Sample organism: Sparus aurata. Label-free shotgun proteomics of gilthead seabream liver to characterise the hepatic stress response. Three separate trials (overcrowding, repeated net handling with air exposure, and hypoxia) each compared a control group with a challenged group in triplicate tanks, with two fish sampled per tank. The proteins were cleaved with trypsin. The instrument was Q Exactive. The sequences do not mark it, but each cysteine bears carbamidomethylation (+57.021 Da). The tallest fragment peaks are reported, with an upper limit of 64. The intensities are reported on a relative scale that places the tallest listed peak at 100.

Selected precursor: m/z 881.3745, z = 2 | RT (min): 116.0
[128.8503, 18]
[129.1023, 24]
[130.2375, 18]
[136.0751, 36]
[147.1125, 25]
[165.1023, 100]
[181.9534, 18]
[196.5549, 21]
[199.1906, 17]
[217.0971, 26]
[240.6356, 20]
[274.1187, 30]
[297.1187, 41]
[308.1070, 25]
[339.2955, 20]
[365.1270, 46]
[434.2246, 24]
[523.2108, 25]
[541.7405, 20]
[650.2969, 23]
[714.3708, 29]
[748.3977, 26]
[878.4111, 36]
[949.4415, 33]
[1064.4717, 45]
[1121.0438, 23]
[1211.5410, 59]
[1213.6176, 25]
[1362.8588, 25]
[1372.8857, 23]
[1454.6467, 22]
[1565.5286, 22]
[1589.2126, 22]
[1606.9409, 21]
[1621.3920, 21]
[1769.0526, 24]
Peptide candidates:
1. FCGWFDADLSETGEK [99%]
Modifications: only the fixed ones; Mass error: -0.4 ppm; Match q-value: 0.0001; Source protein: Phosphoglycerate mutase (LOC115596456, A0A671YQM0); Position in protein: 22-36; Precursor neutral mass: 1760.734 Da
Ions assigned:
ion	m/z
y11	1211.5410
b3	365.1270
y10	1064.4717
y8	878.4111
y9	949.4415
b2	308.1070
y1	147.1125
y1-H2O	129.1023
y4	434.2246
y6	650.2969
y13	1454.6467